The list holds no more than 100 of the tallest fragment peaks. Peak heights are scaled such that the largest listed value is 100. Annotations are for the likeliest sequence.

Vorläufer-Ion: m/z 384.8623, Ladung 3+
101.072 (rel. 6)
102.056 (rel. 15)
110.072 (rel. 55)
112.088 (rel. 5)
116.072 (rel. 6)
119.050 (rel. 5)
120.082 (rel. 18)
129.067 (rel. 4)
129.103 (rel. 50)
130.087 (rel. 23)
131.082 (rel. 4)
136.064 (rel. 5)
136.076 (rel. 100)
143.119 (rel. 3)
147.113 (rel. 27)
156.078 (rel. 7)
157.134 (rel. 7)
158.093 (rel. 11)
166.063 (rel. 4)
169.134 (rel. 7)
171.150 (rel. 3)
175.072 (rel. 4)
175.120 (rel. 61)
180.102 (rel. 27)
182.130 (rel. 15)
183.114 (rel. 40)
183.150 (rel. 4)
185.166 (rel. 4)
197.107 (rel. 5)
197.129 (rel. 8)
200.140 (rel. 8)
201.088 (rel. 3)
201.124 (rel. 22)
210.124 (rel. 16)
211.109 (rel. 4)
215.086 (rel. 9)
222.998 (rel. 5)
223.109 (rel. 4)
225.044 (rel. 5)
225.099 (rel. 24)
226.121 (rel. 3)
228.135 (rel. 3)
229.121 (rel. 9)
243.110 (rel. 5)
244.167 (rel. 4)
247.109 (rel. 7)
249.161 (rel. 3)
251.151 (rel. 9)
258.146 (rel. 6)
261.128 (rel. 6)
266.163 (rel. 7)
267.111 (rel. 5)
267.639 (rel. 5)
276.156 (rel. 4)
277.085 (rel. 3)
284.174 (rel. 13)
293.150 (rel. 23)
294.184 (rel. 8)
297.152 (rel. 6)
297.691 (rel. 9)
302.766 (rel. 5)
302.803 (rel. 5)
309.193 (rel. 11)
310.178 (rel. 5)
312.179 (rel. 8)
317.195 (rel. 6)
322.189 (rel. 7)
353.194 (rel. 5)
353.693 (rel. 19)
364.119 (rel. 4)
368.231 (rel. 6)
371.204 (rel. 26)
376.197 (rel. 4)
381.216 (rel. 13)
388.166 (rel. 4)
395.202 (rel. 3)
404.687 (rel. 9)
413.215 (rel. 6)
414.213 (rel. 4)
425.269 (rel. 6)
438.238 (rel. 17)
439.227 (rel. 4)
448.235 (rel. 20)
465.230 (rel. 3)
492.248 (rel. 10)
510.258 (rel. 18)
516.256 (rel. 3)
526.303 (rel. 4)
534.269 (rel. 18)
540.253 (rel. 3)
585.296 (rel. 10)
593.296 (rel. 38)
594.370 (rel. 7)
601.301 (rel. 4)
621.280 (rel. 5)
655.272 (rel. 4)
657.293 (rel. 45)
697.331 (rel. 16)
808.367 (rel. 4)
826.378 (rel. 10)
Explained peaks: 101.072 a1; 102.056 immonium E; 110.072 immonium H; 129.103 y1-H2O; 130.087 y1-NH3; 136.076 immonium Y; 147.113 y1; 200.140 a2; 210.124 b2-H2O; 211.109 b2-NH3; 228.135 b2; 266.163 y2-H2O; 267.639 y4^2; 284.174 y2; 309.193 b3-H2O; 310.178 b3-NH3; 353.194 y3-H2O; 371.204 y3; 388.166 int(YSH); 404.687 y6-H2O^2; 438.238 b4-H2O; 439.227 b4-NH3; 516.256 y4-H2O; 534.269 y4; 601.301 b5-H2O; 697.331 y5; 808.367 y6-H2O; 826.378 y6
Leading candidate: QVVEYYSHK
Estimated confidence: 99%
Mods: none
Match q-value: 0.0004

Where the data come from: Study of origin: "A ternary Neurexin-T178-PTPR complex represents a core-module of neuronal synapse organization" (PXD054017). Organisms in this study: Mus musculus and Rattus norvegicus. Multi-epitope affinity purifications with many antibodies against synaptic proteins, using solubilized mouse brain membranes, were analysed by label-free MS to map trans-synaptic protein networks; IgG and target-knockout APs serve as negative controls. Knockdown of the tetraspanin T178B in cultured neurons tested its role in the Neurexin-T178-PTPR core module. Protein cleavage by trypsin. Fragmentation mode: HCD.